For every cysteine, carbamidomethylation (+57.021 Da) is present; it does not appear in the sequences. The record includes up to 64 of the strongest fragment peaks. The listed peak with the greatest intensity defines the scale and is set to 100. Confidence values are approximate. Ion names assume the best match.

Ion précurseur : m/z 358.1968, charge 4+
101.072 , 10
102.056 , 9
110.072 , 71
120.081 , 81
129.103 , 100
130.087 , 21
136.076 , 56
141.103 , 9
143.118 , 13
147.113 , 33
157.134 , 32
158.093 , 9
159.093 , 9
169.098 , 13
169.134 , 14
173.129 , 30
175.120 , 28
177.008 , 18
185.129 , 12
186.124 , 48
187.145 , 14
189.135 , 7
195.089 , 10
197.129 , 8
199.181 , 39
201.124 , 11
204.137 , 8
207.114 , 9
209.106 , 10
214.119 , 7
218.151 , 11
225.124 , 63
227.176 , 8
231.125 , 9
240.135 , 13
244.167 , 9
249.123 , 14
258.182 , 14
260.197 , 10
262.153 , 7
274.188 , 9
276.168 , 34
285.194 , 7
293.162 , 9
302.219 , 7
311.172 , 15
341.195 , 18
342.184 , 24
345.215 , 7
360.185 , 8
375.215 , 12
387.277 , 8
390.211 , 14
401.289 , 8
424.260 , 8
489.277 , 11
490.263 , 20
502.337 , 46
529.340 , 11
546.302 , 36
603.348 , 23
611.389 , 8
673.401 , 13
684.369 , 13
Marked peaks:
m/z 175.120: y1
m/z 276.168: y2
m/z 390.211: y4
m/z 489.277: y5
m/z 546.302: y6
m/z 342.184: y7++
m/z 158.093: y1-NH3
m/z 240.135: b2-H2O
m/z 311.172: b3-H2O
m/z 424.260: b4-H2O
m/z 102.056: a1
m/z 214.119: internal GVG
m/z 110.072: imm. H
m/z 136.076: imm. Y
Peptide: EKALAYAHGVGGTR - very likely
Calculated mass: 1428.7474 Da | Precursor error: +7.5 ppm | Share of listed intensity explained: 27% | Bonds covered: 6 of 13 | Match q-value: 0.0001 | Protein: Ketol-acid reductoisomerase (NADP(+)) (ilvC, Q1PW68) | Protein positions: 163-176 | Species: Kuenenia stuttgartiensis | Neutral mass: 1428.758 Da | Order not shown by the fragments: E1-A7

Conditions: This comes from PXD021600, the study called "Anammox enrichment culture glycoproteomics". Species listed for the study: Candidatus Kuenenia stuttgartensis and Candidatus Brocadia sapporoensis. Recorded for this sample: material: enrichment culture biomass. Digestion protease: trypsin. Instrument and fragmentation method: Q Exactive, HCD.